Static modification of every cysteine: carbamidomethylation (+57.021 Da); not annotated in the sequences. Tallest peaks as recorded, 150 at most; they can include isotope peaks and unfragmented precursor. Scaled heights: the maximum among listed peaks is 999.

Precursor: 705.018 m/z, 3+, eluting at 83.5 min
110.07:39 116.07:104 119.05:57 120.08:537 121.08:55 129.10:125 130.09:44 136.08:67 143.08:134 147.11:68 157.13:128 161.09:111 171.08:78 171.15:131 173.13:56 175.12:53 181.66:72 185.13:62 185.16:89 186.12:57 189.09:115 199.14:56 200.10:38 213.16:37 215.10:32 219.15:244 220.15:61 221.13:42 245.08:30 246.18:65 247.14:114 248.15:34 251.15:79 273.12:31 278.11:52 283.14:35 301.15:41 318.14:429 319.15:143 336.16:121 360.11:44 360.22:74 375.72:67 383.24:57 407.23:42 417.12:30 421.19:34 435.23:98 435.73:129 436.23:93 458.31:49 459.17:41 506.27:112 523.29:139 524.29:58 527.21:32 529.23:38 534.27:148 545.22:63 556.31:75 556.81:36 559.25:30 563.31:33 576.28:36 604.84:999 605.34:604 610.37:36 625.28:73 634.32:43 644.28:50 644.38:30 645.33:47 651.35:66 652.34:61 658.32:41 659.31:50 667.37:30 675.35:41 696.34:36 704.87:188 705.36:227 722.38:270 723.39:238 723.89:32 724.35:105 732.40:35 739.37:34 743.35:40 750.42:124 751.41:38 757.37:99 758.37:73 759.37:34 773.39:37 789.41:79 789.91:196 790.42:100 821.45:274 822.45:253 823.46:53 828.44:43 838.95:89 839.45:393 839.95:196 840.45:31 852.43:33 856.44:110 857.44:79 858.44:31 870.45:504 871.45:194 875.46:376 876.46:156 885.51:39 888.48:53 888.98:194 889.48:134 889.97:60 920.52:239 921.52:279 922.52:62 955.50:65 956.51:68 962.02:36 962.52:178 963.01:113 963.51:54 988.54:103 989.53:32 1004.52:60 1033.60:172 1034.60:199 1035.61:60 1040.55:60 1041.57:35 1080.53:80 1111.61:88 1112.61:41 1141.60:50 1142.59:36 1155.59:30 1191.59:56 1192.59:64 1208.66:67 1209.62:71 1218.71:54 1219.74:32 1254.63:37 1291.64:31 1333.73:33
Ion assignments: 147.11 is y1 +K, 246.18 is y2 +V, 383.24 is y3 +H, 645.33 is y5 +FD, 773.39 is y6 +Q, 870.45 is y7 +P, 435.73 is y7²⁺, 1040.55 is y9 +GI, 1141.60 is y10 +T, 185.13 is b2 +AL, 129.10 is y1-H2O, 130.09 is y1-NH3, 852.43 is y7-H2O, 157.13 is a2, 110.07 is H immonium, 120.08 is F immonium, 121.08 is F immonium 13C, 436.23 is y7²⁺ 13C, 871.45 is y7 13C
Top candidate: ALICSGPSDATGIPQFDHVK
How sure: fairly high
Modified residues: only the fixed ones | Matched intensity: 15% | Bond coverage: 9 of 19 | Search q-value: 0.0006 | Species: Mycobacterium tuberculosis | Neutral mass: 2112.032 Da | Order taken from the database: A1-L2, I3-A10, G12-I13, F16-D17
Further peaks fit a co-eluting peptide: STFVVDEDGKIVVAQYNVK/3 at m/z 704.37, with 189.09 is b2, 336.16 is b3, 360.22 is y3, 435.23 is b4, 523.29 is y4, 651.35 is y5, 722.38 is y6, 821.45 is y7, 920.52 is y8, 1033.60 is y9, 1191.59 is b11

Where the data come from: The sample material stems from Mycobacterium tuberculosis H37Rv. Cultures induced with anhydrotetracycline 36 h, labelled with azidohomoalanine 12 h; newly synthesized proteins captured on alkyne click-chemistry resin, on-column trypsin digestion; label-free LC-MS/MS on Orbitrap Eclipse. The proteins had been digested by trypsin. What were the spectra measured on? Orbitrap Eclipse.